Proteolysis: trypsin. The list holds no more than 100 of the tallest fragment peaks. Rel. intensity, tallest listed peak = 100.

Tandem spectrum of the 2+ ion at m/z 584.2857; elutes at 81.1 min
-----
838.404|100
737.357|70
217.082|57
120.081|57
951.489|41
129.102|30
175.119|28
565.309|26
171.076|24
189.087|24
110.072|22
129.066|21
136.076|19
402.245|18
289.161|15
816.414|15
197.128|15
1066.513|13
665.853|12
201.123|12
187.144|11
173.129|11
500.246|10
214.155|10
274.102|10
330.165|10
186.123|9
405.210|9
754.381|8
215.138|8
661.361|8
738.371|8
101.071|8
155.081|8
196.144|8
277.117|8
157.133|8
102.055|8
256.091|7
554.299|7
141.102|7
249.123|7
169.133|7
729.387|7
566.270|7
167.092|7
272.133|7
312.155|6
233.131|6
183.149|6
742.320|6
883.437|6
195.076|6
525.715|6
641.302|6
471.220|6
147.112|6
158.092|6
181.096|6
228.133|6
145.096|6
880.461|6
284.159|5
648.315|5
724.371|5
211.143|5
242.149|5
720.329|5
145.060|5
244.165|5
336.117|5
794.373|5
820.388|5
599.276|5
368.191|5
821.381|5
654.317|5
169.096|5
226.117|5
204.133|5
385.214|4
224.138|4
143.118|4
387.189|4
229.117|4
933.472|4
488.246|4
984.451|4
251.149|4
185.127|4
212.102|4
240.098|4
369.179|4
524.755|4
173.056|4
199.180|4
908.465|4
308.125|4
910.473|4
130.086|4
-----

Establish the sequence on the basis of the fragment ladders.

For precursor m/z 584.2857 and charge 2+: neutral mass 1166.557 Da.

y series, C-terminal residue first, counted from water plus a proton (19.018):
y1 175.119: +156.101 = R
y2 289.161: +114.042 = N
y3 402.245: +113.084 = L/I
y4 565.309: +163.064 = Y
y5 737.357: +172.048 = D(+57.02)
y6 838.404: +101.047 = T
y7 951.489: +113.085 = L/I
y8 1066.513: +115.024 = D
The last y ion falls 101.05 short of MH+, which corresponds to T

b series, read from the N-terminus, starting from a proton (1.007):
b2 217.082: +216.075 = a gap that could be D + T, or E + S
b3 330.165: +113.083 = L/I

Peptide matched to the spectrum: TDLTD[Carbamidomethyl]YLNR, computed mass 1166.557 Da. Telling L from I takes more than these masses.

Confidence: 90%
Peak annotations:
y1 175.119
y2 289.161
y3 402.245
y4 565.309
y5 737.357
y5++ 369.179
y6 838.404
y7 951.489
y8 1066.513
b2 217.082
b3 330.165
y1-NH3 158.092
y2-NH3 272.133
y5-NH3 720.329
y6-H2O 820.388
y6-NH3 821.381
y7-H2O 933.472
y8-H2O++ 524.755
b3-H2O 312.155
a2 189.087
int. LT-CO 187.144
int. LT-H2O 197.128
int. DL-CO 201.123
int. LT 215.138
int. LN 228.133
int. DL 229.117
int. TD[Carbamidomethyl]-H2O 256.091
int. TD[Carbamidomethyl] 274.102
int. D[Carbamidomethyl]Y-CO 308.125
int. D[Carbamidomethyl]Y 336.117
int. LTD[Carbamidomethyl] 387.189
imm(Y) 136.076